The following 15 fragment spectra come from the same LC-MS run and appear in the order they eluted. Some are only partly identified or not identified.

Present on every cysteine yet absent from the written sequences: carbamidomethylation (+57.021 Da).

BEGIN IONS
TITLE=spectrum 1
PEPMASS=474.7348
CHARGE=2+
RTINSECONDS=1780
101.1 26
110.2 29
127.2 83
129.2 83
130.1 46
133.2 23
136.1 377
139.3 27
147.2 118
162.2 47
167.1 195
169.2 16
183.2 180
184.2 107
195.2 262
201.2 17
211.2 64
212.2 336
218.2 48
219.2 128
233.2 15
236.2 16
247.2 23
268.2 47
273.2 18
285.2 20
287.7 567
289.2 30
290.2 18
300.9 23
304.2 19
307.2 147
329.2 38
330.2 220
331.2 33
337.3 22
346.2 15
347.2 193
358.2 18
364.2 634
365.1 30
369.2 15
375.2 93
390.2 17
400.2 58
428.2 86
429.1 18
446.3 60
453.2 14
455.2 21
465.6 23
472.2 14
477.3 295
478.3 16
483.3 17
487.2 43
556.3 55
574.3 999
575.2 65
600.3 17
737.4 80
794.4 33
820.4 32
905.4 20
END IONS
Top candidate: (+26)-QGYPIGCK
Probability: 90%
Runners-up: -
Bonds covered: 7 of 7; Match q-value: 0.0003
Fragment ions:
m/z 147.2: y1
m/z 307.2: y2
m/z 364.2: y3
m/z 477.3: y4
m/z 574.3: y5
m/z 287.7: y5++
m/z 737.4: y6
m/z 794.4: y7
m/z 212.2: b2
m/z 375.2: b3
m/z 472.2: b4
m/z 129.2: y1-H2O
m/z 289.2: y2-H2O
m/z 556.3: y5-H2O
m/z 195.2: b2-NH3
m/z 358.2: b3-NH3
m/z 455.2: b4-NH3
m/z 127.2: a1
m/z 347.2: a3 or y3-NH3
m/z 136.1: imm(Y)
m/z 365.1: y3 isotope
m/z 478.3: y4 isotope
m/z 575.2: y5 isotope

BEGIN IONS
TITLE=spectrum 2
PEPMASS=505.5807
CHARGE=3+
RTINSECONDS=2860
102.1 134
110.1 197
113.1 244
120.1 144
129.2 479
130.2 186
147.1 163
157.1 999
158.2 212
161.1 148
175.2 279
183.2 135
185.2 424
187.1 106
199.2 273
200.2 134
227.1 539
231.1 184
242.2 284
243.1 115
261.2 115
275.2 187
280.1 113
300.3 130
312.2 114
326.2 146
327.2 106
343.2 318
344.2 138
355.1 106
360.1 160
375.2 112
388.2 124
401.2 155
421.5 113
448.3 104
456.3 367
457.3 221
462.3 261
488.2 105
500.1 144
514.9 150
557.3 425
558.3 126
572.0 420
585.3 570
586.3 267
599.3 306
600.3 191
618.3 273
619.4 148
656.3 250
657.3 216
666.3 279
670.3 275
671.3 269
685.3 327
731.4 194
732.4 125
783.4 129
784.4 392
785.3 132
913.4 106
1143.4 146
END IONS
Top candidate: ALGMN(deam)DELAHSSIR
Probability: 40%
Runners-up: -
Fragment ions:
m/z 175.2: y1
m/z 375.2: y3
m/z 462.3: y4
m/z 599.3: y5
m/z 300.3: y5++
m/z 670.3: y6
m/z 783.4: y7
m/z 343.2: y9+++
m/z 572.0: y10++
m/z 185.2: b2
m/z 242.2: b3
m/z 488.2: b5
m/z 355.1: b4-H2O
m/z 585.3: b6-H2O
m/z 157.1: a2 or y1-H2O
m/z 110.1: imm(H)
m/z 586.3: b6-H2O isotope

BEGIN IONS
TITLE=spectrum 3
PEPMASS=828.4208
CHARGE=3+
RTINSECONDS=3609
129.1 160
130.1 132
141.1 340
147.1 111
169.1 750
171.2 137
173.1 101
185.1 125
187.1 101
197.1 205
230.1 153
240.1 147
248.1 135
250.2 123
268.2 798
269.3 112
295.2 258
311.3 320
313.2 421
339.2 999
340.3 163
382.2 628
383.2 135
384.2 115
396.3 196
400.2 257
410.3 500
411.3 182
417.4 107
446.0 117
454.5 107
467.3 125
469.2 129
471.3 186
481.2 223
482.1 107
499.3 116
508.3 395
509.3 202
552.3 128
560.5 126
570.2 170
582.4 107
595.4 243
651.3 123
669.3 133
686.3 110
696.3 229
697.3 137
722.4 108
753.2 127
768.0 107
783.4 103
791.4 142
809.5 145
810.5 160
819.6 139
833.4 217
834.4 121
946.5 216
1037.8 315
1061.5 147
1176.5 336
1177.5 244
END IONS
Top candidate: APVAAPSQSVATGAVN(deam)DIHTSPYTK
Probability: 98%
Runners-up: -
Bonds covered: 16 of 24; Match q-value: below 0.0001
Fragment ions:
m/z 147.1: y1
m/z 248.1: y2
m/z 508.3: y4
m/z 595.4: y5
m/z 696.3: y6
m/z 833.4: y7
m/z 417.4: y7++
m/z 946.5: y8
m/z 1061.5: y9
m/z 1176.5: y10
m/z 753.2: y14++
m/z 1037.8: y20++
m/z 169.1: b2
m/z 268.2: b3
m/z 339.2: b4
m/z 410.3: b5
m/z 722.4: b8
m/z 809.5: b9
m/z 129.1: y1-H2O
m/z 230.1: y2-H2O
m/z 250.2: b3-H2O
m/z 791.4: b9-H2O
m/z 560.5: b13-H2O++
m/z 141.1: a2
m/z 240.1: a3
m/z 834.4: y7 isotope
m/z 1177.5: y10 isotope

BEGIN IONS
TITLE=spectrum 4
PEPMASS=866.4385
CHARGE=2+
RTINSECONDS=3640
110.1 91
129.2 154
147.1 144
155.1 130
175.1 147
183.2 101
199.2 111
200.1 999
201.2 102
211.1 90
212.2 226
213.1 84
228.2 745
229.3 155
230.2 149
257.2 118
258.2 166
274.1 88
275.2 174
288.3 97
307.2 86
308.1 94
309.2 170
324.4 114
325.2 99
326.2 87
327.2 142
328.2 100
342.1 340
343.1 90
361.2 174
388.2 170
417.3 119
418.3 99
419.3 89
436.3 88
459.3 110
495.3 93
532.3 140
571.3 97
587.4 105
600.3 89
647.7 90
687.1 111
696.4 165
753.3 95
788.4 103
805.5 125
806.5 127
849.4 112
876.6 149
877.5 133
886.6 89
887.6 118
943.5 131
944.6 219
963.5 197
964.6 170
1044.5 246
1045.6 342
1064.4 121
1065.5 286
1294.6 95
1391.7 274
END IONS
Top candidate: NINPTQTSAW(diox)QALQK
Probability: 90%
Runners-up: -
Bonds covered: 11 of 14; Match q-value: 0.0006
Fragment ions:
m/z 147.1: y1
m/z 275.2: y2
m/z 388.2: y3
m/z 459.3: y4
m/z 587.4: y5
m/z 805.5: y6
m/z 876.6: y7
m/z 963.5: y8
m/z 1064.4: y9
m/z 228.2: b2
m/z 342.1: b3
m/z 257.2: y2-H2O
m/z 258.2: y2-NH3
m/z 211.1: b2-NH3
m/z 200.1: a2

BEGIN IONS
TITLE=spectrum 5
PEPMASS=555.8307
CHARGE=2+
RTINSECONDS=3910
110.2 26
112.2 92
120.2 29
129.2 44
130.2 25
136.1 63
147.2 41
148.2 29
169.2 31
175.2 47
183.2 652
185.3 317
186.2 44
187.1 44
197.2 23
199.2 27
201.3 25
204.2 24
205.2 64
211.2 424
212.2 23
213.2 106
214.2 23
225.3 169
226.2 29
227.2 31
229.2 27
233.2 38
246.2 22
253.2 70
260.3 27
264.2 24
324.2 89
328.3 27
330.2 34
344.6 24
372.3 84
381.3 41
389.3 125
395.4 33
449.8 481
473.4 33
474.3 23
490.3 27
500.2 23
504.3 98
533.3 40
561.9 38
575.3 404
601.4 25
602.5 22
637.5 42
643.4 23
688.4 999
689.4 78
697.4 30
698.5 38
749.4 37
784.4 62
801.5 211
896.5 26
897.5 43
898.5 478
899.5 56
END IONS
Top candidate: LVPIIADE(me)AR
Probability: 90%
Runners-up: -
Bonds covered: 8 of 9; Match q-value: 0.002
Fragment ions:
m/z 175.2: y1
m/z 246.2: y2
m/z 389.3: y3
m/z 504.3: y4
m/z 575.3: y5
m/z 688.4: y6
m/z 801.5: y7
m/z 898.5: y8
m/z 449.8: y8++
m/z 213.2: b2
m/z 229.2: y2-NH3
m/z 372.3: y3-NH3
m/z 784.4: y7-NH3
m/z 185.3: a2
m/z 395.4: a4
m/z 689.4: y6 isotope
m/z 899.5: y8 isotope

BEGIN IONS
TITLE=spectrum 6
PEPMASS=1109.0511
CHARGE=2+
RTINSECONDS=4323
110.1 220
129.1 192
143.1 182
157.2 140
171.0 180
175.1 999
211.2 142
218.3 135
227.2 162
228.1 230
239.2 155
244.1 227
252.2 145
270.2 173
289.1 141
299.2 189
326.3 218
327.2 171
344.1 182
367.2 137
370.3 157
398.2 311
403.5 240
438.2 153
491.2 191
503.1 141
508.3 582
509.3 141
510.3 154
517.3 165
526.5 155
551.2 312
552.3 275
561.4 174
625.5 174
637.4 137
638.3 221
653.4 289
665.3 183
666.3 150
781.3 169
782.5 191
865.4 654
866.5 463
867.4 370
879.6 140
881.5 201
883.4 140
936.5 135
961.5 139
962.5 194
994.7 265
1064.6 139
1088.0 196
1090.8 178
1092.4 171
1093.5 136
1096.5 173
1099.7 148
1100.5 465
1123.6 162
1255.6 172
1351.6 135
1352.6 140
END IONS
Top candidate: GIVGAVRPDEEMPINEFGER selected as M+2
Probability: 99%
Runners-up: -
Bonds covered: 10 of 19; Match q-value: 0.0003; Protein: DNA-directed RNA polymerase (SPN3US_0034, G5DEC7)
Fragment ions:
m/z 175.1: y1
m/z 508.3: y4
m/z 961.5: y8
m/z 1092.4: y9
m/z 171.0: b2
m/z 270.2: b3
m/z 398.2: b5
m/z 653.4: b7
m/z 865.4: b9
m/z 1123.6: b11
m/z 1351.6: b13
m/z 157.2: y1-H2O
m/z 344.1: y3-NH3
m/z 491.2: y4-NH3
m/z 252.2: b3-H2O
m/z 143.1: a2
m/z 299.2: a4
m/z 370.3: a5
m/z 625.5: a7
m/z 509.3: y4 isotope
m/z 866.5: b9 isotope
m/z 1093.5: y9 isotope
m/z 1352.6: b13 isotope

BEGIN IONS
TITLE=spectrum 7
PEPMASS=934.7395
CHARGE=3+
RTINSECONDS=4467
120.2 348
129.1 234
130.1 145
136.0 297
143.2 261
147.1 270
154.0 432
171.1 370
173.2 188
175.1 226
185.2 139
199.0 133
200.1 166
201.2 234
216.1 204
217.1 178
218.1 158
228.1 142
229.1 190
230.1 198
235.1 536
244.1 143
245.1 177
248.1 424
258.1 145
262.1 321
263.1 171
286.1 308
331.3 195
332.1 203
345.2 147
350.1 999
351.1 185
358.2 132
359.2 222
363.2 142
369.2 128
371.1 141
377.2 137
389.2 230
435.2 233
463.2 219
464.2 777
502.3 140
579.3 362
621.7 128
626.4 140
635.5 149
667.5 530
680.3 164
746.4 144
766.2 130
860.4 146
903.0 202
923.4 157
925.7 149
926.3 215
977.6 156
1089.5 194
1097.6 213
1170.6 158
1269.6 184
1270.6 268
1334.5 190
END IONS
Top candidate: SM(ox)DLEQECETLREELNETN(deam)SETK
Probability: 98%
Runners-up: -
Bonds covered: 11 of 22; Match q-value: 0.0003
Fragment ions:
m/z 147.1: y1
m/z 248.1: y2
m/z 377.2: y3
m/z 464.2: y4
m/z 579.3: y5
m/z 680.3: y6
m/z 923.4: y8
m/z 977.6: y16++
m/z 1170.6: y19++
m/z 235.1: b2
m/z 350.1: b3
m/z 463.2: b4
m/z 129.1: y1-H2O
m/z 230.1: y2-H2O
m/z 359.2: y3-H2O
m/z 1334.5: b11-H2O
m/z 435.2: a4
m/z 351.1: b3 isotope

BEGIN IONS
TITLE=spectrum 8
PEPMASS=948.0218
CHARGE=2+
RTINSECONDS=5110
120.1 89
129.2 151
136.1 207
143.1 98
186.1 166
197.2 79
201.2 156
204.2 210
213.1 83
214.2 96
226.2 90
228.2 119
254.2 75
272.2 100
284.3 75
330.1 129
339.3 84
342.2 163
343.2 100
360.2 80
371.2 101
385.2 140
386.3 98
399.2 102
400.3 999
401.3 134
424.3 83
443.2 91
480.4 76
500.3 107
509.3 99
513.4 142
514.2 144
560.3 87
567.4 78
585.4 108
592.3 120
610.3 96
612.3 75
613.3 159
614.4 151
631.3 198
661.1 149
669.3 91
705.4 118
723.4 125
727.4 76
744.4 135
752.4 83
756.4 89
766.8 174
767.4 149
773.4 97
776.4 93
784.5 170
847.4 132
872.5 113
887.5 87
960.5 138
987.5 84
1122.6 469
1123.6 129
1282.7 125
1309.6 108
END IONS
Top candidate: AVGE(me)ELCPQLGLTIPVGK
Probability: 50%
Runners-up: AVGEE(me)LCPQLGLTIPVGK 35%
Fragment ions (top candidate):
m/z 204.2: y2
m/z 400.3: y4
m/z 513.4: y5
m/z 614.4: y6
m/z 727.4: y7
m/z 784.5: y8
m/z 1122.6: y11
m/z 1282.7: y12
m/z 228.2: b3
m/z 371.2: b4
m/z 500.3: b5
m/z 613.3: b6
m/z 773.4: b7
m/z 129.2: y1-H2O
m/z 186.1: y2-H2O
m/z 143.1: a2
m/z 585.4: a6
m/z 401.3: y4 isotope
m/z 1123.6: y11 isotope

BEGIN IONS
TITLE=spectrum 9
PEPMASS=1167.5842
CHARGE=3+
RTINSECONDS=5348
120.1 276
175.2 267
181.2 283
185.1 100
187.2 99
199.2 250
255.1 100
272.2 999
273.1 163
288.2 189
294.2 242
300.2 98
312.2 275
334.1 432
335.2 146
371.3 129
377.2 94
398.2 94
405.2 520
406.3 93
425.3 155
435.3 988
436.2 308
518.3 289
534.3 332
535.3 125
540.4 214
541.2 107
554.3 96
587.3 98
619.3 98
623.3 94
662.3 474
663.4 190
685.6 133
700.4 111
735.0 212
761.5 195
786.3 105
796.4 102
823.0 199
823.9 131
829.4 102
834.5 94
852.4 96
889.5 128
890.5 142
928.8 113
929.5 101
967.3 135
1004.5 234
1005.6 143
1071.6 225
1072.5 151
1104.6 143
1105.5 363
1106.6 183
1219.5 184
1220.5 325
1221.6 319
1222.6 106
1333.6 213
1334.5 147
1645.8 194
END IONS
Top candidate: ADFAITVEHSPSNVTDATPTLLDTN(deam)QVQVYPR
Probability: 60%
Runners-up: ADFAITVEHSPSNVTDATPTLLDTNQ(deam)VQVYPR 35%
Protein: Uncharacterized protein (SPN3US_0022, G5DEB5)
Fragment ions (top candidate):
m/z 175.2: y1
m/z 272.2: y2
m/z 435.3: y3
m/z 534.3: y4
m/z 662.3: y5
m/z 761.5: y6
m/z 889.5: y7
m/z 1004.5: y8
m/z 1105.5: y9
m/z 1220.5: y10
m/z 1333.6: y11
m/z 823.0: y14++
m/z 187.2: b2
m/z 334.1: b3
m/z 405.2: b4
m/z 518.3: b5
m/z 619.3: b6
m/z 1071.6: b10
m/z 685.6: b13++
m/z 735.0: b14++
m/z 255.1: y2-NH3
m/z 700.4: b7-H2O
m/z 829.4: b8-H2O
m/z 377.2: a4
m/z 928.8: y25+++ or b18++
m/z 120.1: imm(F)
m/z 406.3: b4 isotope
m/z 436.2: y3 isotope
m/z 535.3: y4 isotope
m/z 663.4: y5 isotope
m/z 1005.6: y8 isotope
m/z 1072.5: b10 isotope
m/z 1106.6: y9 isotope
m/z 1334.5: y11 isotope

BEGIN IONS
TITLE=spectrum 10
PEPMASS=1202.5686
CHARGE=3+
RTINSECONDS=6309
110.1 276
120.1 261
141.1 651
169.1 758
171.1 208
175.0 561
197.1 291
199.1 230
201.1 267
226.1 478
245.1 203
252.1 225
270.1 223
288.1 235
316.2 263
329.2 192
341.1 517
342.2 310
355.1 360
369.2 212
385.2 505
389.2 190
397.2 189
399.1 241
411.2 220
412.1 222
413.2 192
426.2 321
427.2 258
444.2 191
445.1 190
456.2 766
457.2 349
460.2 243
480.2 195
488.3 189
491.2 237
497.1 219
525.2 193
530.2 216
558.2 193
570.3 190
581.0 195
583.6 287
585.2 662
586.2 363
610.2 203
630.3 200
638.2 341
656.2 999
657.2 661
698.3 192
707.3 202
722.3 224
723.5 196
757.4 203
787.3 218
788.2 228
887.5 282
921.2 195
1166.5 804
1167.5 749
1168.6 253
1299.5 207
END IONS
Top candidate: (+26)-AAGDDEAMFYDEDYVTALEHGLPPTAGLGIGIDR
Probability: 40%
Runners-up: -
Fragment ions:
m/z 175.0: y1
m/z 460.2: y4
m/z 630.3: y6
m/z 1166.5: y12
m/z 169.1: b2
m/z 226.1: b3
m/z 341.1: b4
m/z 171.1: b4++
m/z 456.2: b5
m/z 585.2: b6
m/z 656.2: b7
m/z 787.3: b8
m/z 638.2: b7-H2O
m/z 141.1: a2
m/z 110.1: imm(H)
m/z 120.1: imm(F)
m/z 1167.5: y12 isotope

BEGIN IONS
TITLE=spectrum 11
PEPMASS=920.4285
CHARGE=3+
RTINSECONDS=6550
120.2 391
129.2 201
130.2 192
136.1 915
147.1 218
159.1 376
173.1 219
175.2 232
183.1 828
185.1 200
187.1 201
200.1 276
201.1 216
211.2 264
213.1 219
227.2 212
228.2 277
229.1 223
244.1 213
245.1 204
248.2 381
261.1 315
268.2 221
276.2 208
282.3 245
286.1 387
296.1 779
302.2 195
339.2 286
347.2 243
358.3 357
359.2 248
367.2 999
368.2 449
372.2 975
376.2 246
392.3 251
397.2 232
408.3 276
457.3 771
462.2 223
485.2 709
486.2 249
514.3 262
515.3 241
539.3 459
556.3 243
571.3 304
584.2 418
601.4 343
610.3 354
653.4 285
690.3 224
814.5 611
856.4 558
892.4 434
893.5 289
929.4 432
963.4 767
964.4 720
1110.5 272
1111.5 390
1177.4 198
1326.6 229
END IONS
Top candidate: NLGTYGDQDLVEYIDVGATYYFNK selected as M+1
Probability: 25%
Runners-up: NLGTYGDQ(deam)DLVEYIDVGATYYFNK 5%
Fragment ions (top candidate):
m/z 147.1: y1
m/z 261.1: y2
m/z 408.3: y3
m/z 571.3: y4
m/z 286.1: y4++
m/z 963.4: y8
m/z 1177.4: y10
m/z 228.2: b2
m/z 653.4: b12++
m/z 129.2: y1-H2O
m/z 244.1: y2-NH3
m/z 211.2: b2-NH3
m/z 268.2: b3-NH3
m/z 200.1: a2
m/z 120.2: imm(F)
m/z 136.1: imm(Y)

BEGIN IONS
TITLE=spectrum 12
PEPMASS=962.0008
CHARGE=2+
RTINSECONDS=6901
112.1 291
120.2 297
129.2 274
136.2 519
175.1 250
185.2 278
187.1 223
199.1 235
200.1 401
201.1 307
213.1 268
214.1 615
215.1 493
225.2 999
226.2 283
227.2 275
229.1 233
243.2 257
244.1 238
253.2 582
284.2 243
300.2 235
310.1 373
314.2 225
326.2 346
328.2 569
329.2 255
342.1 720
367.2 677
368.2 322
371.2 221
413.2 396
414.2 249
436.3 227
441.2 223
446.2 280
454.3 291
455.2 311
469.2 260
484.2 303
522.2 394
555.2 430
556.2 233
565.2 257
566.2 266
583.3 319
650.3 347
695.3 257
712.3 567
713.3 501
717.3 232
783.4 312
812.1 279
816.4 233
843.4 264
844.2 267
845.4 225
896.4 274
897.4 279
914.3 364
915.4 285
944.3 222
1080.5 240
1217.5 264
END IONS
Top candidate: (+26)-LLNSEEMALLDIAASHVA
Probability: 90%
Runners-up: -
Bonds covered: 12 of 17; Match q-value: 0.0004
Fragment ions:
m/z 326.2: y3
m/z 413.2: y4
m/z 484.2: y5
m/z 555.2: y6
m/z 783.4: y8
m/z 1080.5: y11
m/z 253.2: b2
m/z 367.2: b3
m/z 454.3: b4
m/z 583.3: b5
m/z 712.3: b6
m/z 843.4: b7
m/z 914.3: b8
m/z 436.3: b4-H2O
m/z 565.2: b5-H2O
m/z 566.2: b5-NH3
m/z 695.3: b6-NH3
m/z 897.4: b8-NH3
m/z 112.1: a1
m/z 225.2: a2
m/z 896.4: y9 or b8-H2O

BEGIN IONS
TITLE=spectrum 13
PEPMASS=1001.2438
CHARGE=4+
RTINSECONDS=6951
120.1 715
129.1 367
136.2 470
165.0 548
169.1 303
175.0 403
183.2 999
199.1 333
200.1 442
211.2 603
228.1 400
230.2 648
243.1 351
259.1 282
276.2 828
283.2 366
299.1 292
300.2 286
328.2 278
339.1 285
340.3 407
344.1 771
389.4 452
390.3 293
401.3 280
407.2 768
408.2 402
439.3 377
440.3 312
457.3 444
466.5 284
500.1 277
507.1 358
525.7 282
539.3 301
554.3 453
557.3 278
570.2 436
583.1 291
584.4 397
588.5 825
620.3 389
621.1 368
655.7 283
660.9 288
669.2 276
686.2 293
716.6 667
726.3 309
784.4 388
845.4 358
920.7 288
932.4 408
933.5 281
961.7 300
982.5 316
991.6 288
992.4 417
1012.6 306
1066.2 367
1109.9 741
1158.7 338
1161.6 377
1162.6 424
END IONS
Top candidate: FQAANLQVHNIYAEYVHFADLN(deam)APLNDSEQAQLTR
Probability: 20%
Runners-up: FQAANLQVHN(deam)IYAEYVHFADLNAPLNDSEQAQLTR 20%; FQ(deam)AANLQVHNIYAEYVHFADLNAPLNDSEQAQLTR 15%; FQAAN(deam)LQVHNIYAEYVHFADLNAPLNDSEQAQLTR 10%
Fragment ions (top candidate):
m/z 175.0: y1
m/z 389.4: y3
m/z 588.5: y5
m/z 716.6: y6
m/z 845.4: y7
m/z 932.4: y8
m/z 1161.6: y10
m/z 401.3: b4-NH3
m/z 276.2: y2 or b2
m/z 120.1: imm(F)
m/z 136.2: imm(Y)
m/z 933.5: y8 isotope

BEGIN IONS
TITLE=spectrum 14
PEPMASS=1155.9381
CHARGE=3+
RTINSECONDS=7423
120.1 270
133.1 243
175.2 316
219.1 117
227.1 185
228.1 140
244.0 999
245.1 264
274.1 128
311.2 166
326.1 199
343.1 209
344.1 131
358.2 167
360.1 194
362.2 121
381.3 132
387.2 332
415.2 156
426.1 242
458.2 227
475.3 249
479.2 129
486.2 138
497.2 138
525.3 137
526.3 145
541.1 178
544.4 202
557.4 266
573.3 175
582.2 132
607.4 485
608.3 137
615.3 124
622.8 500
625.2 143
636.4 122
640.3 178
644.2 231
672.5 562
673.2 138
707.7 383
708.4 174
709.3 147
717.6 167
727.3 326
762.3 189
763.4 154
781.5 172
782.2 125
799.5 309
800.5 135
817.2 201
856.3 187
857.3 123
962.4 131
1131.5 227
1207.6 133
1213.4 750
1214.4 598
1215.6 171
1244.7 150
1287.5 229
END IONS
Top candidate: FPIGISFPAGSGLVAFAAATGVM(ox)PLDM(diox)PESVLVR
Probability: 40%
Runners-up: -
Fragment ions:
m/z 175.2: y1
m/z 274.1: y2
m/z 387.2: y3
m/z 486.2: y4
m/z 573.3: y5
m/z 799.5: y7
m/z 962.4: y8
m/z 1287.5: y11
m/z 358.2: b3
m/z 415.2: b4
m/z 615.3: b6
m/z 762.3: b7
m/z 1131.5: b12
m/z 1244.7: b13
m/z 622.8: b13++
m/z 672.5: b14++
m/z 817.2: b17++
m/z 227.1: b2-H2O
m/z 781.5: y7-H2O or b16++
m/z 120.1: imm(F)
m/z 800.5: y7 isotope

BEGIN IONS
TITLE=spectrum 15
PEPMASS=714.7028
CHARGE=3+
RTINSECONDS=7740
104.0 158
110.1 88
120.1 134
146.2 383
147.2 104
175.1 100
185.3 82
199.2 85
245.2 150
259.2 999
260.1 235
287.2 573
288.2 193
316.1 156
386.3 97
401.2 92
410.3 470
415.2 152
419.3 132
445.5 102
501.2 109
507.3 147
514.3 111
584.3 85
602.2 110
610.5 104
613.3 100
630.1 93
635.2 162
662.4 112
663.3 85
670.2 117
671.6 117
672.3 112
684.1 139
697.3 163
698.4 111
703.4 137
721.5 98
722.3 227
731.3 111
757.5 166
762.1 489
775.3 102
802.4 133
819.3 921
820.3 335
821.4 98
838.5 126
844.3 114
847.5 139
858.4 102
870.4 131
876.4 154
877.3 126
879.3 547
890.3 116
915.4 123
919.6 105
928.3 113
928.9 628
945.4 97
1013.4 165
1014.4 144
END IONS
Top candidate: (+26)-IFVDEAVSELHTIQDMLR
Probability: 85%
Runners-up: -
Bonds covered: 11 of 17; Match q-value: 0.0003
Fragment ions:
m/z 175.1: y1
m/z 419.3: y3
m/z 662.4: y5
m/z 775.3: y6
m/z 876.4: y7
m/z 1013.4: y8
m/z 507.3: y8++
m/z 721.5: y12++
m/z 879.3: y15++
m/z 928.9: y16++
m/z 287.2: b2
m/z 386.3: b3
m/z 501.2: b4
m/z 630.1: b5
m/z 858.4: y7-H2O
m/z 259.2: a2
m/z 104.0: imm(M)
m/z 110.1: imm(H)
m/z 120.1: imm(F)

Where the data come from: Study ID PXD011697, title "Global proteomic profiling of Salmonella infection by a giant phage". The sample was taken from Salmonella phage SPN3US. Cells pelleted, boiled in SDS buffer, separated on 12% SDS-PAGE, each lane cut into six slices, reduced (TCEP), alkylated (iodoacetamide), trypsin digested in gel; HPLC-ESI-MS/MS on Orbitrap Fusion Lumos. The sample: material: cells; medium: M9CA medium with glucose. Digestion protease: trypsin. Acquisition was done on Orbitrap Fusion Lumos. Fragment m/z values are accurate only to about 0.5.